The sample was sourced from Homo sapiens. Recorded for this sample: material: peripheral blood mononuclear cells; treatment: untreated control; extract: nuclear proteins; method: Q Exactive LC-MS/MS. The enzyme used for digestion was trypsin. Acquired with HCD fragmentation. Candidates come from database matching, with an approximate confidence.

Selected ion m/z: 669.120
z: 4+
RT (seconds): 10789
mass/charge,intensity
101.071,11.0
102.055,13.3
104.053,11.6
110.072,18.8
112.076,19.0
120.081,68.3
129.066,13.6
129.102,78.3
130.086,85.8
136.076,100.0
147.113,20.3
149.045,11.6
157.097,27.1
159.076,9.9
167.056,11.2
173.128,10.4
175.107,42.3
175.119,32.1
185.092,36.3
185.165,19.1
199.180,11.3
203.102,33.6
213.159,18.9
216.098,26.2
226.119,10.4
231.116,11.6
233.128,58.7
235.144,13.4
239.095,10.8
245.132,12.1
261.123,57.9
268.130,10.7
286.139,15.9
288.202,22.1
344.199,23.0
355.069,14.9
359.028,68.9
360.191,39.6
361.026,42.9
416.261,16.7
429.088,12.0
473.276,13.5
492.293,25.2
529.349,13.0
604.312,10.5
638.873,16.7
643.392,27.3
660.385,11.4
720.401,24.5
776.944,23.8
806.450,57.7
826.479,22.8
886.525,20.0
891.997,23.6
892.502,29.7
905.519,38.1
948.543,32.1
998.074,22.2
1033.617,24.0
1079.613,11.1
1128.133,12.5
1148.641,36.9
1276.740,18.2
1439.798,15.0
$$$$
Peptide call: TTTNPYVLMVLYKDKVYNIQIR selected as M+1
Reliability: 0.90
Mods: none
Chemical formula: C123H198N30O34S
Intensity explained: 62%
Bond coverage: 19 of 21
Protein match: Lymphocyte cytosolic protein 2 (LCP2, Q13094)
Stretches of unproven order: T3-N4
Marked peaks: 175.12 (y1) | 288.20 (y2) | 416.26 (y3) | 529.35 (y4) | 643.39 (y5) | 806.45 (y6) | 905.52 (y7) | 1033.62 (y8) | 1148.64 (y9) | 1276.74 (y10) | 638.87 (y10++) | 1439.80 (y11) | 720.40 (y11++) | 776.94 (y12++) | 826.48 (y13++) | 892.00 (y14++) | 948.54 (y15++) | 998.07 (y16++) | 1079.61 (y17++) | 1128.13 (y18++) | 203.10 (b2) | 185.09 (b2-H2O) | 286.14 (b3-H2O) | 175.11 (a2) | 185.17 (int VL-CO) | 213.16 (int VL) | 216.10 (int TN) | 231.12 (int MV) | 233.13 (int PY-CO) | 245.13 (int LM) | 261.12 (int PY) | 344.20 (int VLM) | 360.19 (int PYV) | 473.28 (int PYVL) | 604.31 (int PYVLM) | 101.07 (imm Q) | 104.05 (imm M) | 136.08 (imm Y) | 892.50 (y14++ 13C)